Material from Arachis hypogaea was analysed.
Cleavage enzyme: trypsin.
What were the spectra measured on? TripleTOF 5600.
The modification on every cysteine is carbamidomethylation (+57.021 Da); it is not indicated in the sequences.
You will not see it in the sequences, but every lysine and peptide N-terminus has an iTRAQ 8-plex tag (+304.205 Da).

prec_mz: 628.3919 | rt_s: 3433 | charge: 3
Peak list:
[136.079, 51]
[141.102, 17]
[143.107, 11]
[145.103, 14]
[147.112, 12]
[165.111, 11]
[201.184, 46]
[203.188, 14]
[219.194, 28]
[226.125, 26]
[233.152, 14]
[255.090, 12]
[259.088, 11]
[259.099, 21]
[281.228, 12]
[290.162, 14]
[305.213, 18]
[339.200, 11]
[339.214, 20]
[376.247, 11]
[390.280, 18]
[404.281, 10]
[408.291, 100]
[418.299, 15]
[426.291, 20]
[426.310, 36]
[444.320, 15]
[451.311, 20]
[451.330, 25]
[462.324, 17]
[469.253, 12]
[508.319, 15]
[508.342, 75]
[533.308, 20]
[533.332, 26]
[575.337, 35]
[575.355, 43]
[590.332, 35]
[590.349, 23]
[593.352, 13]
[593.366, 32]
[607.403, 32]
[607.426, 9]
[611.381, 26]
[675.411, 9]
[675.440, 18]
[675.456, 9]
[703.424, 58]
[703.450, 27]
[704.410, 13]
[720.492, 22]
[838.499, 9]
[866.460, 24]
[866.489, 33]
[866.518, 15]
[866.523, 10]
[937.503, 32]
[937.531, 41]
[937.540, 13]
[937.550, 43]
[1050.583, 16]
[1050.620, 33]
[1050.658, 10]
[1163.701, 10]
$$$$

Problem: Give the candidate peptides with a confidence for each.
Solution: LDGIYALLLVGK (near certain)

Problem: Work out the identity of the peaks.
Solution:
- 136.079: imm. Y
- 305.213: cleaved tag
- 418.299: b1
- 451.311: y1
- 508.342: y2
- 533.332: b2
- 590.349: b3
- 607.403: y3
- 675.440: a4
- 703.424: b4
- 720.492: y4
- 838.499: a5
- 866.489: b5
- 937.531: b6
- 1050.620: b7
- 1163.701: b8

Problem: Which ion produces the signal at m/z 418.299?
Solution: Ion: b1. m/z: 418.299. Corresponds to the first residue (L), charge 1+.

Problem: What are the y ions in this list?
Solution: y1, y2, y3 and y4.

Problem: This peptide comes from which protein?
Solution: TOG domain-containing protein (Ahy_A06g027591, A0A445CP60), residues 471 to 482 (other genes whose proteins hold it: 1).

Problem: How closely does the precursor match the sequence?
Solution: Using the theoretical m/z of 628.3990, one obtains an error of -11.4 ppm.